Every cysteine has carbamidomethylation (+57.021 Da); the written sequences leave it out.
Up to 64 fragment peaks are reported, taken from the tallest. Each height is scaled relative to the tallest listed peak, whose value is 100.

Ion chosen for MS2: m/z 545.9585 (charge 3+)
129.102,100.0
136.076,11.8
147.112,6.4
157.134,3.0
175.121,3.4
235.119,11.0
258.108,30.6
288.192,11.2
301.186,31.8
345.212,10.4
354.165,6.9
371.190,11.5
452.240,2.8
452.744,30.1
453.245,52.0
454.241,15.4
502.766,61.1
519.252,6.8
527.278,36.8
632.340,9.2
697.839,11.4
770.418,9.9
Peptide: LKGAFDPHNQLNPGK
Estimated probability: 90%
Intensity explained: 63%; Backbone bonds with an ion: 6 of 14; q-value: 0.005; Precursor neutral mass: 1634.854 Da; Order not fixed by the main ion series: L1-K2, G3-D6, N9-N12, P13-G14
Ions assigned:
* 129.10 = y1-H2O+
* 502.77 = y9++
* 453.25 = QLNP internal
* 301.19 = y3+
* 454.24 = y8++
* 697.84 = y13++
* 770.42 = y7+
* 632.34 = b6+
* 147.11 = y1+

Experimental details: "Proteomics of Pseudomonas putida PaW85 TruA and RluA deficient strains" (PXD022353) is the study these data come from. The sample under study is from Pseudomonas putida KT2440. The sample: strain: PaW85 (KT2440 isogenic); material: whole cells; genotype: truA deletion; medium: M9 glucose + casamino acids; time: mid-log phase. Protease for the digest: trypsin. The instrument was LTQ Orbitrap XL.